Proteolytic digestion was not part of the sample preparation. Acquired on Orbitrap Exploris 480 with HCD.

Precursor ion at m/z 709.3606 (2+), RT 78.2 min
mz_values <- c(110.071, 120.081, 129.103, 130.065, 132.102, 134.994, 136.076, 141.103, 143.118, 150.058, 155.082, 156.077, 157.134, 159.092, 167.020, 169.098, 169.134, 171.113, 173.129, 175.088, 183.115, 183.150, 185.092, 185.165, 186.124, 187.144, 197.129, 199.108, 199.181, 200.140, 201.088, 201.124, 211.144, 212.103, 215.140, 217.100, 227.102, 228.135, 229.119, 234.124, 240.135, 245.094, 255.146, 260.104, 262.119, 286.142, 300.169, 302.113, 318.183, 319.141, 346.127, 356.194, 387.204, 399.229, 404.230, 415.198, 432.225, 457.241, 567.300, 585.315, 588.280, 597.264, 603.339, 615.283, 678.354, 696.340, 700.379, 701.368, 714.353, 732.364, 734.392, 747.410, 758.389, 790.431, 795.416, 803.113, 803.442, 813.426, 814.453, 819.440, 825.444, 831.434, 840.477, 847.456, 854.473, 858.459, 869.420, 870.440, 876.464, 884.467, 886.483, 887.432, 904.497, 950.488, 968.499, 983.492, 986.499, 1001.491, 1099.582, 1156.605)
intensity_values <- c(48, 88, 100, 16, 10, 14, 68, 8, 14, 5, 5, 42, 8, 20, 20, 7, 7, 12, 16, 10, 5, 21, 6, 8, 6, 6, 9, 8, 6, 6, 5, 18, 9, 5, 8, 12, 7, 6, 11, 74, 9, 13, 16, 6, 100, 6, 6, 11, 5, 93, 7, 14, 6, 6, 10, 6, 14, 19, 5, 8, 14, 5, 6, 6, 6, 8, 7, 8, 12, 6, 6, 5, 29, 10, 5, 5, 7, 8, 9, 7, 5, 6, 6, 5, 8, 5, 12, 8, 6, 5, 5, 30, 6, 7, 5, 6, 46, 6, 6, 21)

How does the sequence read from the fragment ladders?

Neutral mass 1416.707 Da (precursor m/z 709.3606, 2+).

Stepping through the y ions from the C-terminus, beginning from water plus a proton (19.018):
y1 156.077: +137.059 = H
y2 255.146: +99.069 = V
y3 356.194: +101.048 = T
y4 457.241: +101.047 = T
y5 588.280: +131.039 = M
y6 701.368: +113.088 = L/I
y7 758.389: +57.021 = G
y8 887.432: +129.043 = E
y9 986.499: +99.067 = V
y10 1099.582: +113.083 = L/I
y11 1156.605: +57.023 = G
Beyond the last y ion, up to the whole peptide (MH+): 261.11 = tentatively F + N, order unknown

b ions, from the N-terminus, starting at a proton (1.007):
b2 262.119: +261.112 = tentatively F + N, order unknown
b3 319.141: +57.022 = G
b4 432.225: +113.084 = L/I

Together the steps give <261.112>GLVEGLMTTVH, with each open stretch written as its mass. Read L as L or I.

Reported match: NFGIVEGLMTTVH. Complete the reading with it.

Gap 261.112 -> NF (261.111)
Whole peptide: calculated 1416.707 Da, measured 1416.707.

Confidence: almost certain
Identified fragments:
* 156.08 = y1
* 255.15 = y2
* 356.19 = y3
* 457.24 = y4
* 588.28 = y5
* 701.37 = y6
* 758.39 = y7
* 887.43 = y8
* 986.50 = y9
* 1099.58 = y10
* 1156.61 = y11
* 262.12 = b2
* 319.14 = b3
* 432.23 = b4
* 869.42 = y8-H2O
* 245.09 = b2-NH3
* 302.11 = b3-NH3
* 415.20 = b4-NH3
* 234.12 = a2
* 404.23 = a4
* 143.12 = internal GI-CO
* 171.11 = internal GI
* 173.13 = internal TV-CO
* 183.12 = internal TV-H2O
* 201.12 = internal TV
* 229.12 = internal VE
* 286.14 = internal VEG
* 318.18 = internal FGI
* 110.07 = H immonium
* 120.08 = F immonium